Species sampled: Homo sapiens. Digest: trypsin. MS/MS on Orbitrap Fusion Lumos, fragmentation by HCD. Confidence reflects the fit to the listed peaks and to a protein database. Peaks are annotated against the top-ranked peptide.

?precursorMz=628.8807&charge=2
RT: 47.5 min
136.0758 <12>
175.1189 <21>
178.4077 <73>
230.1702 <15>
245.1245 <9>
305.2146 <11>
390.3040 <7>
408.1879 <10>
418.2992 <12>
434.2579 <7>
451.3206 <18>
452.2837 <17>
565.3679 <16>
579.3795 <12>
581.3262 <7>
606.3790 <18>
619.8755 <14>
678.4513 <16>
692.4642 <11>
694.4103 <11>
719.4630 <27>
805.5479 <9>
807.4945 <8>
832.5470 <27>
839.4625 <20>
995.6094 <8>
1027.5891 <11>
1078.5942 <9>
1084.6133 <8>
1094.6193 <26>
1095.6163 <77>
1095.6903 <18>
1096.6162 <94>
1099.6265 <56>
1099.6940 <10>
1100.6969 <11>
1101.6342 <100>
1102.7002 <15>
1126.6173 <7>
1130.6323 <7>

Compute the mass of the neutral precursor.
Evaluating 2 × (m/z − 1.00728) gives 1255.747 Da.

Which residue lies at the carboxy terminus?
Arginine (R).

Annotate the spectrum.
- y1, 175.1189
- y7, 839.4625
- b1, 418.2992
- b3, 606.3790
- b4, 719.4630
- b5, 832.5470
- b6, 995.6094
- y2-NH3, 245.1245
- y3-NH3, 408.1879
- a1, 390.3040
- p-H2O 2+, 619.8755
- imm(Y), 136.0758
- cleaved tag, 305.2146

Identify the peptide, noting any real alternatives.
1) (tmtpro)-LSTILYSR: confident

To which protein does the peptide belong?
Proteasome subunit beta type-1 (PSMB1, P20618), residues 120 to 127.

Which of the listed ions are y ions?
y1 and y7.

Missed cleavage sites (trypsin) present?
The peptide contains none.